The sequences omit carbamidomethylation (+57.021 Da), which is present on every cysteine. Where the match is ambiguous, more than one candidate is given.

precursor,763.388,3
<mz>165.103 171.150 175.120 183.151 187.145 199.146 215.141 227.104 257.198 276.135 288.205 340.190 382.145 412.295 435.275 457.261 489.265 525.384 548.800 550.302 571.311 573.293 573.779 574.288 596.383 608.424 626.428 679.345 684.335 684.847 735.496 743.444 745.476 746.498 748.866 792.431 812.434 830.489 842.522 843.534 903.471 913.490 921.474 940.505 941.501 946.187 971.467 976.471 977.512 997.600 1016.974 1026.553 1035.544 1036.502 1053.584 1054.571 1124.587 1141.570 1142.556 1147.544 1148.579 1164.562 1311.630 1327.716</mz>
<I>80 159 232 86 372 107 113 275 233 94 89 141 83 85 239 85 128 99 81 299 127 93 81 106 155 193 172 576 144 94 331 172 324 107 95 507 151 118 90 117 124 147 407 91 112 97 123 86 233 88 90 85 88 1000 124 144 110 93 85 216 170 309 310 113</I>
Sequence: KKPEISFM[+15.9949]FQDEIEDFLR (prob. 99%)
Chemical formula: C104H158N24O32S
Theoretical neutral mass: 2287.1195 Da
Bond coverage: 13 of 17
Taxon: Homo sapiens
Measured neutral mass: 2287.142 Da
Residues the ladder does not order: P3-I5, S6-F7
Fragment ions: y1 = 175.120 | int(PE) = 227.104 | b2 = 257.198 | int(FQ) = 276.135 | y2 = 288.205 | int(PEI) = 340.190 | int(SFM[+15.9949]) = 382.145 | y3 = 435.275 | b8^2 = 489.265 | y4 = 550.302 | y9-18^2 = 573.779 | int(PEISF) = 574.288 | b5 = 596.383 | y5 = 679.345 | b11^2 = 684.335 | b12^2 = 748.866 | y6 = 792.431 | b7 = 830.489 | y7-18 = 903.471 | y7 = 921.474 | b8 = 977.512 | y8 = 1036.502 | b9 = 1124.587 | y9-17 = 1147.544 | y9 = 1164.562 | y10 = 1311.630

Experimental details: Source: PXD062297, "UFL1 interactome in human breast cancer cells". The material is from Homo sapiens. The sample was digested using trypsin. Setup: Q Exactive, HCD.